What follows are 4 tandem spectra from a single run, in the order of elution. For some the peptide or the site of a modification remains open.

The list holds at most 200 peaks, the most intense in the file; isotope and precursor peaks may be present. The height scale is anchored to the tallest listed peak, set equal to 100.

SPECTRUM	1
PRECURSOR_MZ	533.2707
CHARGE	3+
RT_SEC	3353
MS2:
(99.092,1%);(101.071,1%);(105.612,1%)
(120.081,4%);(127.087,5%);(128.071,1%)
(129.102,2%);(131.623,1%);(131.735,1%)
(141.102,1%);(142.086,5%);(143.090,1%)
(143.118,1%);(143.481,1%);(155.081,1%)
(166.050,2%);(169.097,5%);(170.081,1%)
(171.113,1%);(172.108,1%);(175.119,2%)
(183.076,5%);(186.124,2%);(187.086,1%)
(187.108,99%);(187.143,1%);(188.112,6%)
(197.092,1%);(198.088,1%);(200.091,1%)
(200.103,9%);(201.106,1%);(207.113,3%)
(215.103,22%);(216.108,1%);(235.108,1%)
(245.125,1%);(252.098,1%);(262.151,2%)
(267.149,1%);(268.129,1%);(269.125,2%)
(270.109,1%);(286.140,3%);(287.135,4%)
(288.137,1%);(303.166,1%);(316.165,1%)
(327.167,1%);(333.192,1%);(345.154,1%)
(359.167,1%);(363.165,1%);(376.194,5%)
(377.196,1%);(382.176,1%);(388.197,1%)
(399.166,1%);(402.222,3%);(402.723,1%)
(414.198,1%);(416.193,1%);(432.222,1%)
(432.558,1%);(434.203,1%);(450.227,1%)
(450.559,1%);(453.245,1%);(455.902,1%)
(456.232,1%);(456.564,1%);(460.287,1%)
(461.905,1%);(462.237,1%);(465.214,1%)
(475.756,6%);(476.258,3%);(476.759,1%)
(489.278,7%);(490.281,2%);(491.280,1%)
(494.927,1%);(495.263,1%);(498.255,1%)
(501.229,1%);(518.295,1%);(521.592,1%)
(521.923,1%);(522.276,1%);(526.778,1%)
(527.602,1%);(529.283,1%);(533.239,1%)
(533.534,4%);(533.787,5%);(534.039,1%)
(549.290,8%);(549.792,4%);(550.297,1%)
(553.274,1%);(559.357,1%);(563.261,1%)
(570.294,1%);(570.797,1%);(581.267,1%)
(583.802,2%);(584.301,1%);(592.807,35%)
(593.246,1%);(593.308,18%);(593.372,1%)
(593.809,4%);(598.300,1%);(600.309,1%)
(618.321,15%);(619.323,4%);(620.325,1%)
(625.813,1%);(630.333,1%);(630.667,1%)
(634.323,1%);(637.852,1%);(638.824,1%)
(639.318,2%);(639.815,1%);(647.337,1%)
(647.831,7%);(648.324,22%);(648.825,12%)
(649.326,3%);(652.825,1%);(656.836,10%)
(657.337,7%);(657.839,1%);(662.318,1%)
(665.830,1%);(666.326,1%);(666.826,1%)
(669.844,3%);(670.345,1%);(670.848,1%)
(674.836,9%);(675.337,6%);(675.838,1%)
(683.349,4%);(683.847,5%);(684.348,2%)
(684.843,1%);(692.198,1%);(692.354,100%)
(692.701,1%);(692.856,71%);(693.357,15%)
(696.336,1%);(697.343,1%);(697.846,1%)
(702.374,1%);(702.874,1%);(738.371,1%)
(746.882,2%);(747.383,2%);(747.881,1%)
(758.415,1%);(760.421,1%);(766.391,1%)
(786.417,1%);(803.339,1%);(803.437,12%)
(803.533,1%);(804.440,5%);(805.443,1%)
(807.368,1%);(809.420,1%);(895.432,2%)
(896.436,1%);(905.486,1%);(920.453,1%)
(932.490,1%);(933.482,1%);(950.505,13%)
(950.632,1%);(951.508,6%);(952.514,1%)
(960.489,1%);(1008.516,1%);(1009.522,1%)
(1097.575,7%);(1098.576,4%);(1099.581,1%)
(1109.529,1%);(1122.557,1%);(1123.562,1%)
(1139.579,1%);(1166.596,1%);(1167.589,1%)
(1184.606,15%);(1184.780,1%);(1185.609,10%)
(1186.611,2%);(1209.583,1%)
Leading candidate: DVAQSFFK[Carbamidomethyl]ELNSR
Reliability: moderate, 75%
Other contenders: none of these (very low, 25%)
Assigned peaks: 101.071 (Imm-Q), 120.081 (Imm-F), 143.118 (internal VA-CO), 171.113 (internal VA), 172.108 (internal AQ-CO), 175.119 (y1), 187.108 (a2), 188.112 (a2 13C), 197.092 (b2-H2O), 200.103 (internal AQ), 201.106 (internal AQ 13C), 207.113 (internal SF-CO), 215.103 (b2), 216.108 (b2 13C), 235.108 (internal SF), 245.125 (y2-NH3), 262.151 (y2), 268.129 (b3-H2O), 269.125 (internal AQS-H2O), 286.140 (b3), 287.135 (internal AQS), 288.137 (internal AQS 13C), 333.192 (internal FK[Carbamidomethyl]), 345.154 (internal QSF-H2O), 359.167 (y3-NH3), 363.165 (internal QSF), 376.194 (y3), 377.196 (y3 13C), 382.176 (internal SFF), 402.222 (y6^2), 402.723 (y6^2 13C), 414.198 (b4), 434.203 (internal AQSF), 461.905 (y11^3), 462.237 (internal FK[Carbamidomethyl]E), 475.756 (y7^2), 476.258 (y7^2 13C), 476.759 (y7^2 13C2), 489.278 (y4), 490.281 (y4 13C), 491.280 (y4 13C2), 494.927 (y12^3), 495.263 (y12^3 13C), 501.229 (b5), 549.290 (y8^2), 549.792 (y8^2 13C), 550.297 (y8^2 13C2), 583.802 (y9-H2O^2), 584.301 (y9-H2O^2 13C), 592.807 (y9^2), 593.308 (y9^2 13C), 593.809 (y9^2 13C2), 600.309 (y5-H2O), 618.321 (y5), 619.323 (y5 13C), 620.325 (y5 13C2), 647.831 (y10-H2O^2), 648.324 (y10-NH3^2), 648.825 (y10-NH3^2 13C), 649.326 (y10-NH3^2 13C2), 656.836 (y10^2), 657.337 (y10^2 13C), 657.839 (y10^2 13C2), 683.349 (y11-H2O^2), 683.847 (y11-NH3^2), 684.348 (y11-NH3^2 13C), 692.354 (y11^2), 692.856 (y11^2 13C), 693.357 (y11^2 13C2), 786.417 (y6-NH3), 803.437 (y6), 804.440 (y6 13C), 805.443 (y6 13C2), 932.490 (y7-H2O), 933.482 (y7-NH3), 950.505 (y7), 951.508 (y7 13C), 952.514 (y7 13C2), 1097.575 (y8), 1098.576 (y8 13C), 1099.581 (y8 13C2), 1109.529 (b9), 1166.596 (y9-H2O), 1167.589 (y9-NH3), 1184.606 (y9), 1185.609 (y9 13C), 1186.611 (y9 13C2)

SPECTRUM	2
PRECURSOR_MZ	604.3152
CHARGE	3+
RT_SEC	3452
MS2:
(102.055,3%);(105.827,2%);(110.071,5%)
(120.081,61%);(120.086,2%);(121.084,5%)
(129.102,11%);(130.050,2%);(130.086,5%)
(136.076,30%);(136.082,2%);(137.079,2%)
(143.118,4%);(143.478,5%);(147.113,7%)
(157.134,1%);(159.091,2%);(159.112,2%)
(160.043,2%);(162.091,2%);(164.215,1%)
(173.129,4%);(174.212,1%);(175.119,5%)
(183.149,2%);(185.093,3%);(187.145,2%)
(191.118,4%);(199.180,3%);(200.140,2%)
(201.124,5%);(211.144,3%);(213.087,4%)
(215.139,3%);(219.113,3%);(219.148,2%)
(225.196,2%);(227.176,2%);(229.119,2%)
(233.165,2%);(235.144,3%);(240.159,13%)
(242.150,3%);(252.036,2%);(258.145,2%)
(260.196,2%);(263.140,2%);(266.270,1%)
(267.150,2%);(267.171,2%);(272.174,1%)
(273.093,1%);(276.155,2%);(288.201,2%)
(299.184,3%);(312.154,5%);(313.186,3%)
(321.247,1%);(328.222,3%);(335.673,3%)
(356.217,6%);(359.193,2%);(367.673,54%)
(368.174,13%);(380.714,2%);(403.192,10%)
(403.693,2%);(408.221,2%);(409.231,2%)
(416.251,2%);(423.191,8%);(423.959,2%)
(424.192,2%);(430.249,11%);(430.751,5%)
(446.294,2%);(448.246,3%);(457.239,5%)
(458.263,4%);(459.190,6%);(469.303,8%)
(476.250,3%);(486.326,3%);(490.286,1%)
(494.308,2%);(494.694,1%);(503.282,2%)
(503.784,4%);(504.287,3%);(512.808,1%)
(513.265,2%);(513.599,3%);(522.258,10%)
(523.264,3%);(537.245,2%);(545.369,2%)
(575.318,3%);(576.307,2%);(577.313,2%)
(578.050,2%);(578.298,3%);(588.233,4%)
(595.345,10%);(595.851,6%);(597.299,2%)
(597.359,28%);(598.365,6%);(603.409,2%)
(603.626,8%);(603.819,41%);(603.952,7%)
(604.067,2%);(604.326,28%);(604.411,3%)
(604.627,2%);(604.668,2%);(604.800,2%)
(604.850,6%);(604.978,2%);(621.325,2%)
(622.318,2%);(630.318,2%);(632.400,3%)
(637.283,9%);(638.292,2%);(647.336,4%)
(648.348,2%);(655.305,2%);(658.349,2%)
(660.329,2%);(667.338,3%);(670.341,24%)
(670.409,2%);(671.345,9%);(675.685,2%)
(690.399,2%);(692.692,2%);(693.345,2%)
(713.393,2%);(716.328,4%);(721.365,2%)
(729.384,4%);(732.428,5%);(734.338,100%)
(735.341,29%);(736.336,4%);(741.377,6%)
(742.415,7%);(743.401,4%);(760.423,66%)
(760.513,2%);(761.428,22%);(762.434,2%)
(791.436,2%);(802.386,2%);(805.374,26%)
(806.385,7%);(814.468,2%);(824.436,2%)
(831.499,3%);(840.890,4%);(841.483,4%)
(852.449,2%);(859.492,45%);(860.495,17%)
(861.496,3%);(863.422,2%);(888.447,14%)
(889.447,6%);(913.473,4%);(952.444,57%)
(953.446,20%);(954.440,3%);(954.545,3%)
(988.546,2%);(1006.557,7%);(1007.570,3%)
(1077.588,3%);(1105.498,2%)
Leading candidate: KK[Formyl]AIQYVFAPDVM[Oxidation]EK
Reliability: low, 45%
Other contenders: K[Formyl]KAIQYVFAPDVM[Oxidation]EK (low, 40%)
Assigned peaks, taking the likeliest candidate: 102.055 (Imm-E), 120.081 (Imm-F), 121.084 (Imm-F 13C), 129.102 (y1-H2O), 130.086 (y1-NH3), 136.076 (Imm-Y), 137.079 (Imm-Y 13C), 147.113 (y1), 185.093 (internal PD-CO), 191.118 (internal FA-CO), 213.087 (internal PD), 219.113 (internal FA), 235.144 (internal YV-CO), 242.150 (internal IQ), 258.145 (y2-H2O), 263.140 (internal YV), 276.155 (y2), 299.184 (b5^2), 312.154 (internal PDV), 313.186 (internal AIQ), 335.673 (y6-CH4SO^2), 359.193 (y3-CH4SO), 367.673 (y6^2), 368.174 (y6^2 13C), 380.714 (b6^2), 403.192 (y7^2), 403.693 (y7^2 13C), 423.191 (y3), 424.192 (y3 13C), 430.249 (b7^2), 430.751 (b7^2 13C), 459.190 (internal PDVM[Oxidation]), 469.303 (b4), 476.250 (internal AIQY), 503.784 (b8^2), 504.287 (b8^2 13C), 522.258 (y4), 523.264 (y4 13C), 588.233 (internal PDVM[Oxidation]E), 597.359 (b5), 598.365 (b5 13C), 637.283 (y5), 638.292 (y5 13C), 670.341 (y6-CH4SO), 671.345 (y6-CH4SO 13C), 716.328 (y6-H2O), 734.338 (y6), 735.341 (y6 13C), 741.377 (y7-CH4SO), 742.415 (b6-H2O), 743.401 (b6-NH3), 760.423 (b6), 761.428 (b6 13C), 762.434 (b6 13C2), 805.374 (y7), 831.499 (a7), 841.483 (b7-H2O), 859.492 (b7), 860.495 (b7 13C), 861.496 (b7 13C2), 888.447 (y8-CH4SO), 889.447 (y8-CH4SO 13C), 952.444 (y8), 953.446 (y8 13C), 988.546 (b8-H2O), 1006.557 (b8), 1077.588 (b9)

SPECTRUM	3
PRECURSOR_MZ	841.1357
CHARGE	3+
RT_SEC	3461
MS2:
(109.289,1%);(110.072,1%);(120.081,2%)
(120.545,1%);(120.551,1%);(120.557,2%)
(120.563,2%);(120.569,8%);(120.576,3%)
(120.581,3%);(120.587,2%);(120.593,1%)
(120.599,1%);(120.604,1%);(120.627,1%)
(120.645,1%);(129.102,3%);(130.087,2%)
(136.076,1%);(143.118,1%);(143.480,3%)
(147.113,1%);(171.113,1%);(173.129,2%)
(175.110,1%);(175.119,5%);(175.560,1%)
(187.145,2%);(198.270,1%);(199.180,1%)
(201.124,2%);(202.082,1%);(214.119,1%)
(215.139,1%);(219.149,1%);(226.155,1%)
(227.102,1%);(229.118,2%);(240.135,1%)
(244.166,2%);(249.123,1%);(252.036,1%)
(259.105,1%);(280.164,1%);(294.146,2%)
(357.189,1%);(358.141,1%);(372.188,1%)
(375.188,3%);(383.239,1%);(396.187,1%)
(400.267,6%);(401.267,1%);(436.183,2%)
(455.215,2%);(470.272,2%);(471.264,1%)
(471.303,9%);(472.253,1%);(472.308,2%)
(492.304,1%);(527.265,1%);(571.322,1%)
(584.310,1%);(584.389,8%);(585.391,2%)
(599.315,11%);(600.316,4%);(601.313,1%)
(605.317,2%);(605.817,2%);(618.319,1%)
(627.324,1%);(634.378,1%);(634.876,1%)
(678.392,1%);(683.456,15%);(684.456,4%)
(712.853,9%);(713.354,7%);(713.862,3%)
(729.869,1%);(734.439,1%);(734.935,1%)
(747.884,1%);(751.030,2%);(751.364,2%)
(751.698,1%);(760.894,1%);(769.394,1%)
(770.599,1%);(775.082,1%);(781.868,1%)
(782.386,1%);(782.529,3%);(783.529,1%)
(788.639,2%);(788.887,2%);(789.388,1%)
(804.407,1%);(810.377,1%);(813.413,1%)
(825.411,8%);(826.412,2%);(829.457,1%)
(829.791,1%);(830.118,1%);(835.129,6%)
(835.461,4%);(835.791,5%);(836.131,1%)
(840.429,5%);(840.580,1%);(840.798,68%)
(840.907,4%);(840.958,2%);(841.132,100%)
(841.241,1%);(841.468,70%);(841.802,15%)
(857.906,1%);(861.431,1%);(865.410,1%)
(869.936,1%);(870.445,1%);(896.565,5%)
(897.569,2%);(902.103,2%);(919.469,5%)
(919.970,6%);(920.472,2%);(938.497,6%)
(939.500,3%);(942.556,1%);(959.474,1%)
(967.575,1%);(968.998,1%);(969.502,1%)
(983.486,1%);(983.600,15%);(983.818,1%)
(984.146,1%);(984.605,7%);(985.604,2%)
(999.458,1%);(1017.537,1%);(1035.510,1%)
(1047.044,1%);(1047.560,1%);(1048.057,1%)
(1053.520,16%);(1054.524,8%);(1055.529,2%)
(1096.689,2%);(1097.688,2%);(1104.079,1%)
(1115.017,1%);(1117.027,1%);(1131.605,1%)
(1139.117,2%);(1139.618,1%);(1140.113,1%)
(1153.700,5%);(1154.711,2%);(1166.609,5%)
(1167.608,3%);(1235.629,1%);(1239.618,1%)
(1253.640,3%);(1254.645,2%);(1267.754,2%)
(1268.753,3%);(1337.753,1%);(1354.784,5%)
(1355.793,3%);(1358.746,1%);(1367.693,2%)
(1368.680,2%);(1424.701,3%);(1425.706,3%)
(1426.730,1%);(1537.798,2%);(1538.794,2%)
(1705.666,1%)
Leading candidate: RAEIEPEIDLSNGLSNVVIAPKR as its M+1 isotope
Reliability: very high, 99%
Other contenders: n/a
Assigned peaks: 143.118 (internal GL-CO), 171.113 (internal GL), 173.129 (internal LS-CO), 175.119 (y1), 201.124 (internal LS), 202.082 (internal SN), 214.119 (internal NV), 226.155 (internal PK), 227.102 (internal EP), 229.118 (internal ID), 259.105 (internal SNG), 357.189 (b3), 372.188 (internal LSNG), 383.239 (y3-NH3), 400.267 (y3), 401.267 (y3 13C), 455.215 (internal PEID), 470.272 (b4), 471.303 (y4), 472.308 (y4 13C), 492.304 (y9^2), 527.265 (b9^2), 571.322 (a5), 584.389 (y5), 585.391 (y5 13C), 599.315 (b5), 600.316 (b5 13C), 618.319 (b11-H2O^2), 627.324 (b11^2), 634.378 (y12^2), 634.876 (y12^2 13C), 683.456 (y6), 684.456 (y6 13C), 712.853 (b13^2), 713.354 (b13^2 13C), 713.862 (b13^2 13C2), 734.439 (y14^2), 734.935 (y14^2 13C), 769.394 (b14^2), 782.529 (y7), 783.529 (y7 13C), 804.407 (b15-NH3^2), 825.411 (b7), 826.412 (b7 13C), 835.129 (parent-NH3^3), 835.461 (parent-NH3^3 13C), 835.791 (parent-NH3^3 13C2), 836.131 (parent-NH3^3 13C3), 840.798 (parent^3), 841.132 (parent^3 13C), 841.468 (parent^3 13C2), 841.802 (parent^3 13C3), 861.431 (b16-NH3^2), 869.936 (b16^2), 870.445 (b16^2 13C), 896.565 (y8), 897.569 (y8 13C), 919.469 (b17^2), 919.970 (b17^2 13C), 920.472 (b17^2 13C2), 938.497 (b8), 939.500 (b8 13C), 968.998 (b18^2), 969.502 (b18^2 13C), 983.600 (y9), 984.605 (y9 13C), 985.604 (y9 13C2), 1017.537 (y19-NH3^2), 1035.510 (b9-H2O), 1053.520 (b9), 1054.524 (b9 13C), 1055.529 (b9 13C2), 1096.689 (y10), 1097.688 (y10 13C), 1153.700 (y11), 1154.711 (y11 13C), 1166.609 (b10), 1167.608 (b10 13C), 1235.629 (b11-H2O), 1253.640 (b11), 1254.645 (b11 13C), 1267.754 (y12), 1268.753 (y12 13C), 1337.753 (y13-NH3), 1354.784 (y13), 1355.793 (y13 13C), 1367.693 (b12), 1424.701 (b13), 1425.706 (b13 13C), 1537.798 (b14), 1538.794 (b14 13C)

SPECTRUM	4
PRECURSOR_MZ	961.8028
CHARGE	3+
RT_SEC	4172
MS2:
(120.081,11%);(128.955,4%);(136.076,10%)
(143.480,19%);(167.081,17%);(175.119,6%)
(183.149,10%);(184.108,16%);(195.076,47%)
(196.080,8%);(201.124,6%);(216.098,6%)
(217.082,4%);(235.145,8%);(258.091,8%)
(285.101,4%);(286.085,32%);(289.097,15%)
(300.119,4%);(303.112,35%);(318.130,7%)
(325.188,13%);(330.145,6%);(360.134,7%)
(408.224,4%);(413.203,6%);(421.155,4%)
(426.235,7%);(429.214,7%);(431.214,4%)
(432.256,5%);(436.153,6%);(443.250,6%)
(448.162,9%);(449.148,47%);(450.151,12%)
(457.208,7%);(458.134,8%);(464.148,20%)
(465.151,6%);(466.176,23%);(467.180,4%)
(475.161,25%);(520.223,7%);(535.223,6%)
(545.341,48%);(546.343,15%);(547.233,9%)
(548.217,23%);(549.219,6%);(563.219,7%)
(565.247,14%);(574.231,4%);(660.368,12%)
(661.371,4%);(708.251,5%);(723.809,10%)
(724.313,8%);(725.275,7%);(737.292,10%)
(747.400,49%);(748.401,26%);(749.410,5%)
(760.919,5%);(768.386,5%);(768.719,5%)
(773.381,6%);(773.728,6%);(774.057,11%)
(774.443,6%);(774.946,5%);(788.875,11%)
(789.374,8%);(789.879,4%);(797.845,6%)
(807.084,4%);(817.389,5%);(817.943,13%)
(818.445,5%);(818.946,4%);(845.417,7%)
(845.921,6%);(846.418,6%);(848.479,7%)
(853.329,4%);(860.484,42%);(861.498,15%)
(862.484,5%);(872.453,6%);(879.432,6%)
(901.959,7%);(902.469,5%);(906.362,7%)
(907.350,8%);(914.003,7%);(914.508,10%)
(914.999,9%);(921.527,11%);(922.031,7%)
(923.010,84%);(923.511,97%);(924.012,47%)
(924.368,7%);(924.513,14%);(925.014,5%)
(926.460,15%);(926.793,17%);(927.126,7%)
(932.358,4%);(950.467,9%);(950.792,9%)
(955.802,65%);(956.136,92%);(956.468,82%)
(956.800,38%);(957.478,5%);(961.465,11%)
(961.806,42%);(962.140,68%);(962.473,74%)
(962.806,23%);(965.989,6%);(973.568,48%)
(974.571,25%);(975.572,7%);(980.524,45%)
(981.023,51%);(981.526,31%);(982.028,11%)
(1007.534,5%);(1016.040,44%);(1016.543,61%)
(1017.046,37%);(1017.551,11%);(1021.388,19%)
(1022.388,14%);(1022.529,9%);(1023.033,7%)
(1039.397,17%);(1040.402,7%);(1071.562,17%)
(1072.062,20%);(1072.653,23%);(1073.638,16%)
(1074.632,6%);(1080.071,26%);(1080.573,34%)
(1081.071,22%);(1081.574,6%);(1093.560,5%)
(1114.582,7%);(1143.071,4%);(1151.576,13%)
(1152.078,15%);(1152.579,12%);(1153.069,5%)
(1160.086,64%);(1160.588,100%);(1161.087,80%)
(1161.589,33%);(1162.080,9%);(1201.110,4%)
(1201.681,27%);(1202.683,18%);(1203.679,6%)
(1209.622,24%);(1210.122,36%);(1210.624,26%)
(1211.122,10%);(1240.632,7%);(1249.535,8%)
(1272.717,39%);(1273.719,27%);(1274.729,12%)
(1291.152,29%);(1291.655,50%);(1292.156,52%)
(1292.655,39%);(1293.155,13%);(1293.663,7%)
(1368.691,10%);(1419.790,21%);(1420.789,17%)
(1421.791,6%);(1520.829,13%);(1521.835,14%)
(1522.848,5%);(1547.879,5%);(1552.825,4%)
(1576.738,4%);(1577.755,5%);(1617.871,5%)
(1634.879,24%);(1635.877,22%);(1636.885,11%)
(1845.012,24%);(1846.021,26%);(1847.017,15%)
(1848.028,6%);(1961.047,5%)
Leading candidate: no confident match

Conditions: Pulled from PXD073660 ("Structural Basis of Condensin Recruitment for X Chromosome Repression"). Source organism: Caenorhabditis elegans. Experimental condition: treatment: BS3 cross-linking; dose: 0.5 mM BS3; extract: in-gel trypsin digest of cross-linked bands. The proteins underwent trypsin digestion. Instrument for these spectra: Orbitrap Ascend.